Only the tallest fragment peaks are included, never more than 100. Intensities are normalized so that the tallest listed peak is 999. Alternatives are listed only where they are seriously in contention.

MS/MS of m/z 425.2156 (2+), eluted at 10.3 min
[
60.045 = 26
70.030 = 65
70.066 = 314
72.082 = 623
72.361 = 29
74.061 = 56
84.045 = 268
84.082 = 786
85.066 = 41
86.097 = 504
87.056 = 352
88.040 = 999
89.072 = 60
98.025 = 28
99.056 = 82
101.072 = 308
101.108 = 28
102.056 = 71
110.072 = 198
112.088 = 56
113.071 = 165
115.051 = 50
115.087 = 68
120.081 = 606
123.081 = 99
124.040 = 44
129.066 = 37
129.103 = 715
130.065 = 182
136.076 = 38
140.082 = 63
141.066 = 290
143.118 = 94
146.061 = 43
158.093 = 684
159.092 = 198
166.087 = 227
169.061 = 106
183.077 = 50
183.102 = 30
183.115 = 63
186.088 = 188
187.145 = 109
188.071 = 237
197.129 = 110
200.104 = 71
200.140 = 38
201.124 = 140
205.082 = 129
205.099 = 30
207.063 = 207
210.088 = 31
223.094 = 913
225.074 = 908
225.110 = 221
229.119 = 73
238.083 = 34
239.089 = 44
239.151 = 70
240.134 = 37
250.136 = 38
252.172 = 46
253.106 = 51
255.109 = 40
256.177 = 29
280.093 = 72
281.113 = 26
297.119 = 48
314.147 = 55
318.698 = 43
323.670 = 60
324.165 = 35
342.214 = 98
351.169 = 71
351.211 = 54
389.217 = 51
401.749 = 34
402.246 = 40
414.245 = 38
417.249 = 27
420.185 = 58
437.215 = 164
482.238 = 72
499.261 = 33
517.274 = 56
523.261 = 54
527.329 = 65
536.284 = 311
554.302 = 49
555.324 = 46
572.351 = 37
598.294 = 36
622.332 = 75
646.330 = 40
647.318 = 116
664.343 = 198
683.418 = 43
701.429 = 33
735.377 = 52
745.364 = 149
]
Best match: NAQVRDF (99%)
Molecular formula: C36H56N12O12
Theoretical neutral mass: 848.4141 Da
Precursor mass error: +3.0 ppm
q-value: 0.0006
From protein: Lipoprotein (NITMOv2_3178, A0A0K2GG27)
Residues whose order the peaks leave open: none
Fragment ions: 72.082 = Imm-V; 84.045 = Imm-Q-NH3; 87.056 = a1+; 88.040 = Imm-D; 101.072 = Imm-Q; 112.088 = Imm-R-NH3; 120.081 = Imm-F; 158.093 = a2+; 166.087 = y1+; 169.061 = b2-NH3+; 186.088 = b2+; 281.113 = y2+; 297.119 = b3-NH3+; 314.147 = b3+; 323.670 = y5-H2O++; 324.165 = y5-NH3++; 420.185 = y3-NH3+; 437.215 = y3+; 499.261 = QVRD internal; 536.284 = y4+; 646.330 = y5-H2O+; 647.318 = y5-NH3+; 664.343 = y5+; 735.377 = y6+

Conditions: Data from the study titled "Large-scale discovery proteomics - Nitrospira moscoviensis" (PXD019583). The sample is from Nitrospira moscoviensis. Experimental condition: strain: M-1; genome: NZ_CP011801.1; material: cells; medium: NOB mineral salts medium with nitrite; setting: membrane bioreactor, steady state; extract: membrane protein fraction (DDM solubilised). Proteins were digested with chymotrypsin. The instrument was Q Exactive.